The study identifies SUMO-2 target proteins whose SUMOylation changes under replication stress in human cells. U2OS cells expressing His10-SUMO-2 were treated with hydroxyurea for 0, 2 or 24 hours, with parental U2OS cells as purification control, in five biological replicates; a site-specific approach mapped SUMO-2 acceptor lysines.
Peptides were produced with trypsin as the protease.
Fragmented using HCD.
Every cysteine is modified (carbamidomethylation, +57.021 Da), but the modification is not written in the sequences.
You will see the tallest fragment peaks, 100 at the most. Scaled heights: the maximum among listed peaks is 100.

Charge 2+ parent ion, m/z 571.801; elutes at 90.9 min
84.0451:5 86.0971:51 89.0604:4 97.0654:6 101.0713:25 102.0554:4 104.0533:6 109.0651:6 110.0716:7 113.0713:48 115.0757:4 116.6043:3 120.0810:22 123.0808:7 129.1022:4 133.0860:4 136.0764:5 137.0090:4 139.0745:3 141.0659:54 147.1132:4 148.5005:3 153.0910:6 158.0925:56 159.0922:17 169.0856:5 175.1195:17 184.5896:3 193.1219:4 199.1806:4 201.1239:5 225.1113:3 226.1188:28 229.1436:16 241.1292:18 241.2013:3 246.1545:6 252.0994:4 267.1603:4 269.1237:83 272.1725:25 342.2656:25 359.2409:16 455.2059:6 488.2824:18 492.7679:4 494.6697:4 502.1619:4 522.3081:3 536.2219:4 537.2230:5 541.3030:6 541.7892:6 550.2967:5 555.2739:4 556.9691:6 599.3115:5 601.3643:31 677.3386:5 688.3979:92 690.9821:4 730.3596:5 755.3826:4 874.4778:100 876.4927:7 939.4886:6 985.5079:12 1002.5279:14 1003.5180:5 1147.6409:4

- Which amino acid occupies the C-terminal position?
  Residue: arginine (R).

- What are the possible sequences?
  [Carbamyl]-PQWSLELAR, firm, 99%

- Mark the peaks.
  84.0451 = imm. E-H2O, 86.0971 = imm. L/I, 101.0713 = imm. Q, 102.0554 = imm. E, 113.0713 = a1, 141.0659 = b1, 158.0925 = y1-NH3, 159.0922 = imm. W, 175.1195 = y1, 201.1239 = internal SL, 241.1292 = a2, 246.1545 = y2, 252.0994 = b2-NH3, 269.1237 = b2, 359.2409 = y3, 455.2059 = b3, 488.2824 = y4, 492.7679 = y8-H2O²⁺, 601.3643 = y5, 688.3979 = y6, 874.4778 = y7, 985.5079 = y8-NH3, 1002.5279 = y8

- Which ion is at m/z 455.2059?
  Ion: b3. m/z: 455.2059. Corresponds to the first 3 residues (PQW), charge 1+.

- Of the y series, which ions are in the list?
  y1, y2, y3, y4, y5, y6, y7 and y8.

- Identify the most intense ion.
  It is y7 at m/z 874.4778: the last 7 residues (WSLELAR), charge 1+.